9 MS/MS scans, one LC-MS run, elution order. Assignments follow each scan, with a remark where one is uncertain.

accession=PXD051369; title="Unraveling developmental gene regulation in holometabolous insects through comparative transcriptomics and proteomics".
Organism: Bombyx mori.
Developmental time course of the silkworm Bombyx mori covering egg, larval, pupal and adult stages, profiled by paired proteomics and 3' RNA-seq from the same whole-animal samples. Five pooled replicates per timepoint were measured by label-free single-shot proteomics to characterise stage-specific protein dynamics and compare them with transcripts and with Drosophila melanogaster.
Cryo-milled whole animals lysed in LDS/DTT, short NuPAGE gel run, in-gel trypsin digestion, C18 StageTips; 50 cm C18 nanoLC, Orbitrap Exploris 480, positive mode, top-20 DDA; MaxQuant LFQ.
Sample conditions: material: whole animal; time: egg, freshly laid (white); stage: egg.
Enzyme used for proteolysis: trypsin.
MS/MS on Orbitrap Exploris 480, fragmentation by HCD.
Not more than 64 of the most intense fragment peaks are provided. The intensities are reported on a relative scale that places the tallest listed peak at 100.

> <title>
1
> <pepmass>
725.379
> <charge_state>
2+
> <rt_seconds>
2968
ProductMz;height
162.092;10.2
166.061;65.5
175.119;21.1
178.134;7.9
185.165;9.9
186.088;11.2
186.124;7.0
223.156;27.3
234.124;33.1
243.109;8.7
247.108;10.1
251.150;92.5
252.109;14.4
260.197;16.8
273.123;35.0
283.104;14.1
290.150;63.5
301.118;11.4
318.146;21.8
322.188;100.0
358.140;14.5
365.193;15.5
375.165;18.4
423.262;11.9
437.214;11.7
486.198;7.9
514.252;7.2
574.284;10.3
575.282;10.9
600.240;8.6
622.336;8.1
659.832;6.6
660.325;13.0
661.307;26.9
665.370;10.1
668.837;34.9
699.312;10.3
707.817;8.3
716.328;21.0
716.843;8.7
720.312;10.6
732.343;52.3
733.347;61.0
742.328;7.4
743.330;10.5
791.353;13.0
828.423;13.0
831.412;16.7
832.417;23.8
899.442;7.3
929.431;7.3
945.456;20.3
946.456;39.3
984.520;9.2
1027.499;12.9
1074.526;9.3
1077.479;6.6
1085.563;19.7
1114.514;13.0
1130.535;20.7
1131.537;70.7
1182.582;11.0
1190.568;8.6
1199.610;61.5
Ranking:
- IHNTK(fo)YNQYLK [highly likely, 90%]
Peak labels: 223.156 is a2 | 251.150 is b2 | 260.197 is y2 | 365.193 is b3 | 423.262 is y3 | 514.252 is b8^2 | 622.336 is b5 | 659.832 is y10-H2O^2 | 660.325 is y10-NH3^2 | 665.370 is y5 | 668.837 is y10^2 | 828.423 is y6 | 899.442 is b7 | 984.520 is y7 | 1027.499 is b8 | 1085.563 is y8 | 1182.582 is y9-NH3 | 1190.568 is b9 | 1199.610 is y9

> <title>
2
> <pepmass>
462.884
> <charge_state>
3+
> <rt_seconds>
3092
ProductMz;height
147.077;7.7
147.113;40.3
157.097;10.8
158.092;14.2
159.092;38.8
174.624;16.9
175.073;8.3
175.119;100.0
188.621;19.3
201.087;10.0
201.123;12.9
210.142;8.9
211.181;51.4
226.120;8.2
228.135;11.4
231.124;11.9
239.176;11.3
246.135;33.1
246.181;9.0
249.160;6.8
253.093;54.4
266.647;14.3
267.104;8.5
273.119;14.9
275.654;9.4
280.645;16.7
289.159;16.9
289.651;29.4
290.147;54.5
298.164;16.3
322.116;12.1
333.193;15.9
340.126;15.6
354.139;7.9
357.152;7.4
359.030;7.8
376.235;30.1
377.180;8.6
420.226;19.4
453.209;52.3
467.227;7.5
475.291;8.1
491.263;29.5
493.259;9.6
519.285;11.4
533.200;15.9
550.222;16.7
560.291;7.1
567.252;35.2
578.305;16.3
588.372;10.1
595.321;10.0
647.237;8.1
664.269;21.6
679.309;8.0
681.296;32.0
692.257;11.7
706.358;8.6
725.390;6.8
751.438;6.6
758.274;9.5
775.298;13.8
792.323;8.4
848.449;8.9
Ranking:
- (+26)-VIHDSQNNYDR [highly likely, 90%]
Peak labels: 158.092 is y1-NH3 | 175.119 is y1 | 188.621 is b3^2 | 211.181 is a2 | 239.176 is b2 | 246.135 is b4^2 | 253.093 is HD internal | 273.119 is y2-NH3 | 280.645 is b5-H2O^2 | 289.651 is b5^2 | 290.147 is y2 | 322.116 is HDS-H2O internal | 340.126 is HDS internal | 357.152 is QNN internal | 376.235 is b3 | 453.209 is y3 | 491.263 is b4 | 550.222 is y4-NH3 | 567.252 is y4 | 664.269 is y5-NH3 | 681.296 is y5 | 706.358 is b6 | 792.323 is y6-NH3

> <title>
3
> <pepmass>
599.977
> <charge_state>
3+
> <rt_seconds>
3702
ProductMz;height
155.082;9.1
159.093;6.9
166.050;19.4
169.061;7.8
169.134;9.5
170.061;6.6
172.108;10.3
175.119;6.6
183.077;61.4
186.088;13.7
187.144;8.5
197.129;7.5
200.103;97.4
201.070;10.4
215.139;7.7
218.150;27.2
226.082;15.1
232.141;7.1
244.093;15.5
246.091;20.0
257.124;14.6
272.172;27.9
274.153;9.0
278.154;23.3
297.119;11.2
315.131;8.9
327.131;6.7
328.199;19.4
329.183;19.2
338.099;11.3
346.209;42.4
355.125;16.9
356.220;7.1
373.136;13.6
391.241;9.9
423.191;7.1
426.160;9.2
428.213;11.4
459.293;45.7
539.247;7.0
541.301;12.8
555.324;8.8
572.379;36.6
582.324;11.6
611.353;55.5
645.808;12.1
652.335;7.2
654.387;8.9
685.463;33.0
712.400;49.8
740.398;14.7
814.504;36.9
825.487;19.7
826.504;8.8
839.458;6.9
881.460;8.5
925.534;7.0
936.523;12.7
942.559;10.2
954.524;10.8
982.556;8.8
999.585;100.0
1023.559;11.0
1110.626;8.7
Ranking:
- MNVK(fo)HHSPVYSVIMK [less likely, 30%]
Peak labels: 246.091 is b2 | 278.154 is y2 | 391.241 is y3 | 423.191 is b7-NH3^2 | 645.808 is b11-H2O^2 | 740.398 is y6 | 839.458 is y7 | 936.523 is y8 | 1023.559 is y9

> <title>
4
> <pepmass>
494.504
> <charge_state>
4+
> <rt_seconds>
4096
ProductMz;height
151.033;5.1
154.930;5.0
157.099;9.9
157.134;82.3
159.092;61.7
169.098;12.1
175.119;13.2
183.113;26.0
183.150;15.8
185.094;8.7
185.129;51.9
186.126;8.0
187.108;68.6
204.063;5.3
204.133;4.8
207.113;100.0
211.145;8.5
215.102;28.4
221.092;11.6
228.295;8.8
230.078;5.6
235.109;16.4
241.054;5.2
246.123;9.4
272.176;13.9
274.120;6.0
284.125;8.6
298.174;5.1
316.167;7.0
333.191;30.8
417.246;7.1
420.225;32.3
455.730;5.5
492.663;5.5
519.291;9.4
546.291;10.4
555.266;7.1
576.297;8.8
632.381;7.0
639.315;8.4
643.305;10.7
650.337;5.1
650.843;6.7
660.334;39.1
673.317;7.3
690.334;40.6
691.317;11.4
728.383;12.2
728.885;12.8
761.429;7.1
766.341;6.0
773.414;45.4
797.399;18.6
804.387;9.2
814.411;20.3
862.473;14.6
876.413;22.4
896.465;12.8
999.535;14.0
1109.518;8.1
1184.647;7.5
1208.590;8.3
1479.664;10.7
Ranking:
- IAYGDGVDK(cam)HTELVSWK [more likely than not, 70%]
Peak labels: 157.134 is a2 | 159.092 is imm W | 185.129 is b2 | 230.078 is GDG internal | 316.167 is y2-NH3 | 333.191 is y2 | 420.225 is y3 | 519.291 is y4 | 632.381 is y5 | 650.337 is y10^2 | 650.843 is y10^2 M+1 | 728.383 is y12^2 | 728.885 is y12^2 M+1 | 761.429 is y6 | 814.411 is y14^2 | 862.473 is y7 | 999.535 is y8 | 1184.647 is y9

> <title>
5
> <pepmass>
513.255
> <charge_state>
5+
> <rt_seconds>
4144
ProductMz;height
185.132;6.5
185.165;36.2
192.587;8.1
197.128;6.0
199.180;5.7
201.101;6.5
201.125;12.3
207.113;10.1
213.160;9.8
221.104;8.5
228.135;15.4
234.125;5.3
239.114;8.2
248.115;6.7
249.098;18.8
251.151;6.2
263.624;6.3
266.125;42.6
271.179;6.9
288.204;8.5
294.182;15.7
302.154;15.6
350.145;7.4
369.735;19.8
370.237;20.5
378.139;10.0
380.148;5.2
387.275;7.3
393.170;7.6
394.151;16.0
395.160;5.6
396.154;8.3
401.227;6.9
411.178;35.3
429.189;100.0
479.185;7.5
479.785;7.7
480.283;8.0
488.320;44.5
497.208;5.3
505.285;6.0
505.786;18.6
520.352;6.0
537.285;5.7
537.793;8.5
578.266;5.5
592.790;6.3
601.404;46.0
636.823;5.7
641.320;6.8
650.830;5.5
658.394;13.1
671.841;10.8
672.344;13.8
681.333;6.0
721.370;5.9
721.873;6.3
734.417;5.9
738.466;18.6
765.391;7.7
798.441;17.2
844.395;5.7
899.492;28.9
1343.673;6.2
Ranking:
- HQYPVEEHTVATD(-h2o)DGYHLTVLR [about even, 45%]
- HQYPVEEHTVAT(-h2o)DDGYHLTVLR [less likely, 30%]
- HQYPVEEHTVATDD(-h2o)GYHLTVLR [less likely, 10%]
Peak labels (first sequence): 185.165 is VL-CO internal | 197.128 is PV internal | 201.125 is TV internal | 213.160 is VL internal | 221.104 is HT-H2O internal | 239.114 is HT internal | 248.115 is b2-H2O | 249.098 is b2-NH3 | 251.151 is HL internal | 263.624 is b4^2 | 266.125 is b2 | 271.179 is y2-NH3 | 288.204 is y2 | 369.735 is y6^2 | 378.139 is EEH-H2O internal | 387.275 is y3 | 396.154 is EEH internal | 411.178 is b3-H2O | 429.189 is b3 | 488.320 is y4 | 537.285 is y9^2 | 601.404 is y5 | 641.320 is precursor^4 | 671.841 is y12^2 | 672.344 is y12^2 M+1 | 721.370 is y13^2 | 721.873 is y13^2 M+1 | 738.466 is y6

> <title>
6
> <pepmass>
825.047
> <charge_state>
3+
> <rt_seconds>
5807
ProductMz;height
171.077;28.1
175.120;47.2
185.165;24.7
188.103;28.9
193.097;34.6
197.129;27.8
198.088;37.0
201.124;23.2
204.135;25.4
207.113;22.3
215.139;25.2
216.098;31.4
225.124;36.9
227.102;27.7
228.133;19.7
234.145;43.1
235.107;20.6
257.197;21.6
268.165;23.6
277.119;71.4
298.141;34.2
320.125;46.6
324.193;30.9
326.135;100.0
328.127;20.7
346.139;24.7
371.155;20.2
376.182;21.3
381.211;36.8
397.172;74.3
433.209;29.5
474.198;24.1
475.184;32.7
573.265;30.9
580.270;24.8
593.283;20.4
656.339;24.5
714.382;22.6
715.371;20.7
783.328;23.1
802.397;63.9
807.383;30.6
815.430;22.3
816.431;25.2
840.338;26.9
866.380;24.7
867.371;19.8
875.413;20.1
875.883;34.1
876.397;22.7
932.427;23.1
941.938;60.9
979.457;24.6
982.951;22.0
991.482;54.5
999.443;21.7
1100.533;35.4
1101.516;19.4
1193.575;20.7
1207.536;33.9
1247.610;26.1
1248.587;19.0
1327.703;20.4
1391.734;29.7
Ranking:
- QSFEVPEQQH(ox)FTDLDFQFSK [less likely, 30%]
- QSFEVP(ox)EQQHFTDLDFQFSK [less likely, 10%]
Peak labels (first sequence): 188.103 is a2 | 198.088 is b2-H2O | 216.098 is b2 | 234.145 is y2 | 346.139 is b3-NH3 | 381.211 is y3 | 474.198 is b4-H2O | 475.184 is b4-NH3 | 573.265 is b5-H2O | 656.339 is y5 | 941.938 is y15^2 | 982.951 is b16^2 | 991.482 is y16^2 | 1100.533 is y9 | 1247.610 is y10

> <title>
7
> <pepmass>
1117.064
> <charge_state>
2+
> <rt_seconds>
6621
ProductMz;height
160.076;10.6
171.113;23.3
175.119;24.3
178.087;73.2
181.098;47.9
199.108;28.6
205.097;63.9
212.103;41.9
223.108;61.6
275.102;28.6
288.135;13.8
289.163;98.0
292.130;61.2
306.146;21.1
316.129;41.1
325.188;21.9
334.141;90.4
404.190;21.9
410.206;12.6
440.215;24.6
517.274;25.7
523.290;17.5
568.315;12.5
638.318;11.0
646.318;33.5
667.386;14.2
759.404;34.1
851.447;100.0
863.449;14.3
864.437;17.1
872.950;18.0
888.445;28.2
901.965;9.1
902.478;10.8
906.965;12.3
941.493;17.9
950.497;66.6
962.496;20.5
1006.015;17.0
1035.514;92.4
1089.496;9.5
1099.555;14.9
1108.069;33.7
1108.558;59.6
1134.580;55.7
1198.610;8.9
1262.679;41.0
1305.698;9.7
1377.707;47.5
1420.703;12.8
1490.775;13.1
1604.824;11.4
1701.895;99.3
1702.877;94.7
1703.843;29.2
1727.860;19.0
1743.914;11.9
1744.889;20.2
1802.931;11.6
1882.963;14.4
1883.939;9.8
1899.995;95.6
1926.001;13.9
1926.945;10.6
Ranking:
- (ac)-YQPTPNIDKVFEIEIDGGR [more likely than not, 80%]
Peak labels: 171.113 is PT-CO internal | 175.119 is y1 | 178.087 is a1 | 181.098 is PT-H2O internal | 199.108 is PT internal | 212.103 is PN internal | 289.163 is y3 | 306.146 is a2 | 316.129 is b2-H2O | 325.188 is PNI internal | 334.141 is b2 | 404.190 is y4 | 410.206 is PTPN internal | 440.215 is PNID internal | 517.274 is y5 | 523.290 is PTPNI internal | 568.315 is PNIDK internal | 638.318 is PTPNID internal | 646.318 is y6 | 759.404 is y7 | 851.447 is y15^2 | 888.445 is y8 | 901.965 is y16^2 | 906.965 is b15-NH3^2 | 941.493 is y17-H2O^2 | 950.497 is y17^2 | 1006.015 is y18-NH3^2 | 1035.514 is y9 | 1099.555 is b9 | 1108.069 is precursor-H2O^2 | 1108.558 is precursor-NH3^2 | 1134.580 is y10 | 1198.610 is b10 | 1262.679 is y11 | 1377.707 is y12 | 1604.824 is y14 | 1701.895 is y15 | 1802.931 is y16 | 1882.963 is y17-NH3 | 1899.995 is y17 | 1926.945 is b16-H2O

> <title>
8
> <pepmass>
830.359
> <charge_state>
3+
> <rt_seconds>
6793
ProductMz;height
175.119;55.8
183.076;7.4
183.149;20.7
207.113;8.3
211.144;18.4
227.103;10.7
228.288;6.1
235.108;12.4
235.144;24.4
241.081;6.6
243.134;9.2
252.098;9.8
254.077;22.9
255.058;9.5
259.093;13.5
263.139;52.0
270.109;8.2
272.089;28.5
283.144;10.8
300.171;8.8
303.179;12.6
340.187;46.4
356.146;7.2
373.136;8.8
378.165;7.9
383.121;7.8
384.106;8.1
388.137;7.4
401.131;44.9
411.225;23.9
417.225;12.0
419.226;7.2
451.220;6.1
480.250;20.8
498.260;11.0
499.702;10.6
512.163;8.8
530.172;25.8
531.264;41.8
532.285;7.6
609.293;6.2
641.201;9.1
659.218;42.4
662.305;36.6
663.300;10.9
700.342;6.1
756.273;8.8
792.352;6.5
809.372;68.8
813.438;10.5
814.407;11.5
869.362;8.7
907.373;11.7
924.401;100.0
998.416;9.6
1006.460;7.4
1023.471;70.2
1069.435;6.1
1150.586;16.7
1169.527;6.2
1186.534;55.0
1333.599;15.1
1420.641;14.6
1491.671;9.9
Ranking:
- (ac)-NDEEEPLEASFYVDFMNNQR [highly likely, 85%]
Peak labels: 175.119 is y1 | 183.149 is PL-CO internal | 207.113 is SF-CO internal | 211.144 is PL internal | 227.103 is EP internal | 235.108 is SF internal | 235.144 is YV-CO internal | 241.081 is EE-H2O internal | 243.134 is LE internal | 254.077 is b2-H2O | 259.093 is EE internal | 263.139 is YV internal | 272.089 is b2 | 303.179 is y2 | 340.187 is EPL internal | 356.146 is EEP internal | 373.136 is a3 | 378.165 is YVD internal | 383.121 is b3-H2O | 384.106 is b3-NH3 | 388.137 is EEE internal | 401.131 is b3 | 411.225 is PLEA internal | 417.225 is y3 | 498.260 is PLEAS internal | 512.163 is b4-H2O | 530.172 is b4 | 531.264 is y4 | 641.201 is b5-H2O | 659.218 is b5 | 662.305 is y5 | 756.273 is b6 | 792.352 is y6-NH3 | 809.372 is y6 | 869.362 is b7 | 907.373 is y7-NH3 | 924.401 is y7 | 1023.471 is y8 | 1069.435 is b9 | 1186.534 is y9 | 1333.599 is y10 | 1420.641 is y11 | 1491.671 is y12

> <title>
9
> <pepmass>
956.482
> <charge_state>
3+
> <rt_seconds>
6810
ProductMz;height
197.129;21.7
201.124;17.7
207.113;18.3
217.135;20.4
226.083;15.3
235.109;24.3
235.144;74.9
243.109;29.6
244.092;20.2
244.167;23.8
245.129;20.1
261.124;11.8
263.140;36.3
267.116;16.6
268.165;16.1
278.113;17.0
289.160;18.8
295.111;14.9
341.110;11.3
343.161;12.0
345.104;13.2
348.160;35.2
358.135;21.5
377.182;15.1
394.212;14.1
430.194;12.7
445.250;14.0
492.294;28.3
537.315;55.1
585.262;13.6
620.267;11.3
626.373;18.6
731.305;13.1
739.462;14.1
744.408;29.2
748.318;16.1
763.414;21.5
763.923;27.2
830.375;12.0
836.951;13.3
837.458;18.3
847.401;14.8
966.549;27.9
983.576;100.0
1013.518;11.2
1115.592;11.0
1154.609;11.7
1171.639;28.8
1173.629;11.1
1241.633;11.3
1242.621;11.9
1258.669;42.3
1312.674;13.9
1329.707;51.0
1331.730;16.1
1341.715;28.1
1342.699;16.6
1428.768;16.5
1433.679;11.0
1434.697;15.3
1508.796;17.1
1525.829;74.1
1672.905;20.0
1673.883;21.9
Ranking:
- VYNQDQVSIM(ox)FPVASGMPFIFKYK(ac) [less likely, 20%]
- VYNQDQVSIM(ox)FPVASGMPFIFK(ac)YK [less likely, 15%]
Peak labels (first sequence): 235.144 is a2 | 245.129 is b2-H2O | 263.140 is b2 | 268.165 is PVA internal | 343.161 is DQV internal | 348.160 is SIM(ox) internal | 358.135 is NQD internal | 377.182 is b3 | 430.194 is DQVS internal | 620.267 is b5 | 731.305 is b6-NH3 | 748.318 is b6 | 830.375 is b7-NH3 | 837.458 is y14^2 | 847.401 is b7 | 1115.592 is y8 | 1241.633 is y10-H2O | 1242.621 is y10-NH3 | 1312.674 is y11-H2O | 1508.796 is y13-H2O | 1673.883 is y14